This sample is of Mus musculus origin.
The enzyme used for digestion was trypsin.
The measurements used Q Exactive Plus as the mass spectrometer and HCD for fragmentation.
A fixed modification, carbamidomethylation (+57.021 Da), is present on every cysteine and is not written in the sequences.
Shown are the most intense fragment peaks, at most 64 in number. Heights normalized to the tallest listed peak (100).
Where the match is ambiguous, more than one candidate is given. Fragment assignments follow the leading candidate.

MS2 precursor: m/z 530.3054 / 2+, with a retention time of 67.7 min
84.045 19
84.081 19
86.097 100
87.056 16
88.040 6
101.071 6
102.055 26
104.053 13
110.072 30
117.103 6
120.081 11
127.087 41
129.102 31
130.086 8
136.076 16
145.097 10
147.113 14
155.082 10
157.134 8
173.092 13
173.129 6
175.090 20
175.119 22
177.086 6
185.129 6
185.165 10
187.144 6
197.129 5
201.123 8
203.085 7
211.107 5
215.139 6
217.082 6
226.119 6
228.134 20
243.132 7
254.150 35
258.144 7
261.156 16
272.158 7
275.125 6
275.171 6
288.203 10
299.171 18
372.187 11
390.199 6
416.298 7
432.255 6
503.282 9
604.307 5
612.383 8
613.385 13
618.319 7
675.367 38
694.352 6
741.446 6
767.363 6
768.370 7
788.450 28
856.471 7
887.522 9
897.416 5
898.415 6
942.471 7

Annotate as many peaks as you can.
147.113 = y1 +K; 275.171 = y2 +Q; 675.367 = y6; 788.450 = y7 +L; 887.522 = y8 +V; 173.092 = b2 +AT; 272.158 = b3 +V; 129.102 = y1-H2O; 130.086 = y1-NH3; 258.144 = y2-NH3; 155.082 = b2-H2O; 254.150 = b3-H2O; 145.097 = a2; 84.045 = E-H2O immonium; 84.081 = K-NH3 immonium; 86.097 = L/I immonium; 101.071 = Q immonium; 102.055 = E immonium

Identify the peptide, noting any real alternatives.
ATVLGTELQK - 0.99

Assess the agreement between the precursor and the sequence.
Against the calculated m/z of 530.3059, the error is -0.9 ppm.

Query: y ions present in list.
y1, y2, y6, y7 and y8.

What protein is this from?
Coiled-coil domain containing 92B (Ccdc92b, Q5SUE3), residues 159 to 168.

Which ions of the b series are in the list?
b2 and b3.